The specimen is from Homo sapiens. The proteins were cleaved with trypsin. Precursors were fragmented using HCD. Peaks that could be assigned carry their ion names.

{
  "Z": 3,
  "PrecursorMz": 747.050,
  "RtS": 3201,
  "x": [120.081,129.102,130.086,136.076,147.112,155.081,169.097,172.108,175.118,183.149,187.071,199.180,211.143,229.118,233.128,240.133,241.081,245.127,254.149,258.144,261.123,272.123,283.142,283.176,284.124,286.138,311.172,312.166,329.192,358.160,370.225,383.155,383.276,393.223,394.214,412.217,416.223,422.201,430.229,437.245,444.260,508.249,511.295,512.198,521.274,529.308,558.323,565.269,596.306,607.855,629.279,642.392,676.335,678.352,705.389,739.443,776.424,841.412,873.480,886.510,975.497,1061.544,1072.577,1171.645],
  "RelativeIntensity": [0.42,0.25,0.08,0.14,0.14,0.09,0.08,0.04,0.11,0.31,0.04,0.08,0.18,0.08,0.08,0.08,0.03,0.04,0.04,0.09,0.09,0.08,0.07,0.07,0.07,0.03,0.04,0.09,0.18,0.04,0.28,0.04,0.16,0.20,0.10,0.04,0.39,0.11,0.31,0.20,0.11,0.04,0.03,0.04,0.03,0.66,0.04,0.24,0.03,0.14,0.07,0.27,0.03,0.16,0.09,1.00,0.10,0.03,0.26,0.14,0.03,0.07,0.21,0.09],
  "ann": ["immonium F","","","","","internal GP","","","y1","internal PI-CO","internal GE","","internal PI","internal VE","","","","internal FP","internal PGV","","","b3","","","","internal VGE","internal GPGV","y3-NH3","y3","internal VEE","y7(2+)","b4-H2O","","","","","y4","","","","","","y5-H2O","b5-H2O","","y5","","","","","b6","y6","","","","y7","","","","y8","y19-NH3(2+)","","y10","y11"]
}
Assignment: GDVEEVQGPGVVGEFPIISPGR selected as M+1, fairly high
PTMs: none
Molecular formula: C99H156N26O33
Bond coverage: 11 of 21
Source protein: F-box only protein 3 (FBXO3, Q9UK99)
Observed mass: 2238.128 Da (M+1 peak)